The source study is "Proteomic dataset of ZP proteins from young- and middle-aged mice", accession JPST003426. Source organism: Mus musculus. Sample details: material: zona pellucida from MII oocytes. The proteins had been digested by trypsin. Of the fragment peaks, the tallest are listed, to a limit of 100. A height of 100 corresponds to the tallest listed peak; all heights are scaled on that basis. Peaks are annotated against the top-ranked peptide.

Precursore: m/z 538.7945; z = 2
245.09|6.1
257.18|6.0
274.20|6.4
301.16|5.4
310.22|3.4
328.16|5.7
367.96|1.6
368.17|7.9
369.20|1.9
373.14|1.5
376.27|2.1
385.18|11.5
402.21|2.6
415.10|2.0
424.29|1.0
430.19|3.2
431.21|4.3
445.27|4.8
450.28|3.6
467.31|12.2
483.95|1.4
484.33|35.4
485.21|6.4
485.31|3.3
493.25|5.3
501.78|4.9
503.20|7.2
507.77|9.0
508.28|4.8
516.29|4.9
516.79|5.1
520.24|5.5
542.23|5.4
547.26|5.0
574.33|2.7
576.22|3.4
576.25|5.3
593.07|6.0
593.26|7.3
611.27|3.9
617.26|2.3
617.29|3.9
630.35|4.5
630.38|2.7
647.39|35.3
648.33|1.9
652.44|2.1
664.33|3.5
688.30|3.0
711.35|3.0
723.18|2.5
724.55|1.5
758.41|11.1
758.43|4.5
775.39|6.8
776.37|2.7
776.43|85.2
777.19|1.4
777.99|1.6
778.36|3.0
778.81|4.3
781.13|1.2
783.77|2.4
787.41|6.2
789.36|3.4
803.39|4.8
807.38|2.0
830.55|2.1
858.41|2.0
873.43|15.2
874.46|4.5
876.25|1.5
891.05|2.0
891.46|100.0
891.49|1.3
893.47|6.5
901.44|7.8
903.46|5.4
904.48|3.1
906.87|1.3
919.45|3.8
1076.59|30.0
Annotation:
y_4: 484.33
y_5: 647.39
y_6: 776.43
y_7: 891.46
b_3: 430.19
b_4: 593.26
b_6: 803.39
b_6++: 402.21
y_5-NH3: 630.35
y_6-H2O: 758.41
y_7-H2O: 873.43
b_4-NH3: 576.22
Call: K[+57.0215]DEYPLVR, probability 0.60; else [+57.0215]-KDEYPLVR, probability 0.25
The doubt is over which residue is modified.
Protein match: Zona pellucida sperm-binding protein 2 (Zp2, P20239) | Residues: 504-511